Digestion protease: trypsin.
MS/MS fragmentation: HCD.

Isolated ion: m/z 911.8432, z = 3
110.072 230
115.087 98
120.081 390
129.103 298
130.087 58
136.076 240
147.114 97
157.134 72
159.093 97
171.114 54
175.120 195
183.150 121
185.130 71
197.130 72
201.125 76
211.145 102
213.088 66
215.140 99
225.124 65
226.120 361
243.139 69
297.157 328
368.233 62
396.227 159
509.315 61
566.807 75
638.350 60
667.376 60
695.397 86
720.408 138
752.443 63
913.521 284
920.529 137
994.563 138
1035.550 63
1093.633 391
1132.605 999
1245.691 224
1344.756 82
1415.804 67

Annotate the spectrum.
y10	1132.605
b10	1093.633
immonium F	120.081
internal-PQ	226.120
internal-PQA	297.157
y11	1245.691
y1	175.120
internal-VPQA	396.227
y6	720.408
b9	994.563
y8	920.529
internal-LP-CO	183.150
internal-LP	211.145
b13++	695.397
y12	1344.756
internal-TV	201.125
y10++	566.807
a2	157.134
internal-PV	197.130
b2	185.130
y13	1415.804
internal-PD	213.088
y9	1035.550
internal-PQAVL	509.315
internal-AV	171.114

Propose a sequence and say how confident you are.
LANKPVEIEVPQAVLPDTVFEAVVR
Confidence: confident, 99%

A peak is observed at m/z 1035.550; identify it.
m/z 1035.550 corresponds to y9, i.e. the last 9 residues (DTVFEAVVR), charge 1+.